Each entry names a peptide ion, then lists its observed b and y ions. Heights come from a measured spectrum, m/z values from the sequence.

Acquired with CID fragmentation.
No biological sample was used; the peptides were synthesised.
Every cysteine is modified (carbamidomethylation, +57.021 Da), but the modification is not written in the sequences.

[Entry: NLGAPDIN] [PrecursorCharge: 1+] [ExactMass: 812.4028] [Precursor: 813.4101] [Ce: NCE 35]
mz|Relative intensity|ion
246.145|20|y2
285.156|20|b3
356.193|60|b4
458.225|999|y4
529.262|80|y5
568.273|60|b6
586.283|170|y6
681.357|460|b7
699.367|80|y7
END

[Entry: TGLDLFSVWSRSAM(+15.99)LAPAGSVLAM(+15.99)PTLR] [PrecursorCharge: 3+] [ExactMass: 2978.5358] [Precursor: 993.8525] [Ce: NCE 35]
mz|Relative intensity|ion
486.303|410|y4
614.840|290|y12²⁺
633.339|330|y5
650.358|20|y13²⁺
704.376|460|y6
734.372|20|b7
780.418|20|y15²⁺
784.382|370|b14²⁺
815.936|20|y16²⁺
817.460|569|y7
833.440|10|b8
840.924|490|b15²⁺
859.452|20|y17²⁺
876.443|789|b16²⁺
916.528|100|y8
924.969|50|b17²⁺
937.503|20|y18²⁺
960.488|60|b18²⁺
981.019|20|y19²⁺
1003.560|30|y9
1032.515|70|b20²⁺
1060.582|120|y10
1074.059|290|y20²⁺
1082.049|50|b21²⁺
1106.552|30|b10
1123.593|10|y21²⁺
1131.619|40|y11
1138.591|559|b22²⁺
1167.109|20|y22²⁺
1174.109|579|b23²⁺
1228.672|849|y12
1240.643|10|y23²⁺
1247.627|999|b24²⁺
1262.653|20|b11
1296.153|20|b25²⁺
1297.185|20|y24²⁺
1299.709|30|y13
1346.677|20|b26²⁺
1349.685|10|b12
1403.219|50|b27²⁺
1420.722|30|b13
1567.757|10|b14
1680.841|20|b15
1751.879|290|b16
END

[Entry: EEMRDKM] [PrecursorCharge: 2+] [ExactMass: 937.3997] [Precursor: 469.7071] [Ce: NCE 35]
mz|Relative intensity|ion
150.058|333|y1
278.153|999|y2
340.665|666|y5²⁺
393.180|333|y3
395.182|999|b6²⁺
405.186|999|y6²⁺
661.261|666|b5
680.322|666|y5
789.356|999|b6
END